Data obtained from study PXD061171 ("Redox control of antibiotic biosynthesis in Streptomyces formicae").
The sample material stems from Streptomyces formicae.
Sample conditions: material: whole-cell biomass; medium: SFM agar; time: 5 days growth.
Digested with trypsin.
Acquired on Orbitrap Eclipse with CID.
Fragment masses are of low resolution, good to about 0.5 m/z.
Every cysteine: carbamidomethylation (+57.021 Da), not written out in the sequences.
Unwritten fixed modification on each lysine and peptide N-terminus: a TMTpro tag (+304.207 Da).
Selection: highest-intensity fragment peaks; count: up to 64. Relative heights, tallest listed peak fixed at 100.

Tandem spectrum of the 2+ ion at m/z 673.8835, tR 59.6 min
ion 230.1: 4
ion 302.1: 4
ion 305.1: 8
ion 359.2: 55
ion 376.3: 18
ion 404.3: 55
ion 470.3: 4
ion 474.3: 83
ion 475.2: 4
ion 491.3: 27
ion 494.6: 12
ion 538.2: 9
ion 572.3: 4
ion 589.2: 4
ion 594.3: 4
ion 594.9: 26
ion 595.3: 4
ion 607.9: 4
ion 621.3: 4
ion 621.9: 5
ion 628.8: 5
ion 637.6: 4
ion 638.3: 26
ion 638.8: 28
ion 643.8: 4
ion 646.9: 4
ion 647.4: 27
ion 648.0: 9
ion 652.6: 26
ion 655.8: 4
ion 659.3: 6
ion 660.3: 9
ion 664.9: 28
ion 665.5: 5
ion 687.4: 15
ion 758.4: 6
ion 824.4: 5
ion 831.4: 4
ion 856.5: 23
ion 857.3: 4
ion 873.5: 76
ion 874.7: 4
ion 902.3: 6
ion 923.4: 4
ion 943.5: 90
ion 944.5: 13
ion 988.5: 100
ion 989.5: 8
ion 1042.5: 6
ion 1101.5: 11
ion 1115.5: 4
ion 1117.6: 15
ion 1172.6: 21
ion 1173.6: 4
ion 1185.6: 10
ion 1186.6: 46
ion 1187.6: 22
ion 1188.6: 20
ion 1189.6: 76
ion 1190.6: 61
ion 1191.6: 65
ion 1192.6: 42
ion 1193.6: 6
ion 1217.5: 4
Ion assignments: 359.2: y3, 474.3: y4, 589.2: y5, 660.3: y6, 856.5: y8, 943.5: y9, 404.3: b1, 491.3: b2, 687.4: b4, 758.4: b5, 873.5: b6, 988.5: b7, 1101.5: b8, 1172.6: b9, 572.3: y5-NH3, 376.3: a1, 664.9: precursor-H2O 2+, 475.2: y4 13C, 857.3: y8 13C, 944.5: y9 13C, 989.5: b7 13C, 1173.6: b9 13C
Best match: VSPVADDLAR (prob. 99%)
PTMs: only the fixed ones
Monoisotopic mass: 1345.7526 Da
Precursor error: -0.1 ppm
Explained intensity: 51%
Bond coverage: 8 of 9
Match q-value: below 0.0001
Protein match: tRNA nucleotidyltransferase (KY5_4047c, A0A291QC85)
Residues: 26-35
Taxon: Streptomyces formicae
Precursor neutral mass: 1345.752 Da